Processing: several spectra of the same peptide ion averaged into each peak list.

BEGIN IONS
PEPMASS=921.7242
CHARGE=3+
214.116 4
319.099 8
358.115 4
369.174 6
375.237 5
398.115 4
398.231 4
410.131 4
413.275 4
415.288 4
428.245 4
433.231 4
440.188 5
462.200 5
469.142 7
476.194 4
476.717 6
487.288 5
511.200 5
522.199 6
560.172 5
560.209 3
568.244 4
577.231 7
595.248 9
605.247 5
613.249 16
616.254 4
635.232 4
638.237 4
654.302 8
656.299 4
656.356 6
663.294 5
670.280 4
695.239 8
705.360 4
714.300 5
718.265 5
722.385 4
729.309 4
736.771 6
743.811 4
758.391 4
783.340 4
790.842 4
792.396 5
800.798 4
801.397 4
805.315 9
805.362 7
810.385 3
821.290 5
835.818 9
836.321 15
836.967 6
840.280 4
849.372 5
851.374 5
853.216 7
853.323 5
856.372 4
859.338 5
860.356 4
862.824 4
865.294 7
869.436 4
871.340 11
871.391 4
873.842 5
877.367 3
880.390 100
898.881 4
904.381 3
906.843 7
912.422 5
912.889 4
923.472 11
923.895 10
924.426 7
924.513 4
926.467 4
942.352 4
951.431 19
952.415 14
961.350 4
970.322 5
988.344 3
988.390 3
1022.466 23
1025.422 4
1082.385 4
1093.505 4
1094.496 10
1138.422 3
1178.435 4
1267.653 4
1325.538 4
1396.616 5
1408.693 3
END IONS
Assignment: GFSGTYTYN[Deamidated]GEEYEAAAAPEGASYEK - 0.90
PTMs: deamidation on N9
Elemental formula: C122H167N27O47
Calculated monoisotopic mass: 2762.1508 Da
Matched intensity: 35%
Ion assignments:
  880.39 y8
  1022.47 y10
  951.43 y9
  613.25 b6
  595.25 b6-H2O
  654.30 y6
  369.17 int(AAPE)
  859.34 b8-H2O
  849.37 a8
  605.25 int(PEGASY)
  714.30 b7
  214.12 int(AAA)
  1178.44 b11
  860.36 b8-H2O M+1
  1025.42 y19 2+
  1093.51 y11
  783.34 y7
  877.37 b8

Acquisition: The sample material stems from Zea mays. These are CID spectra.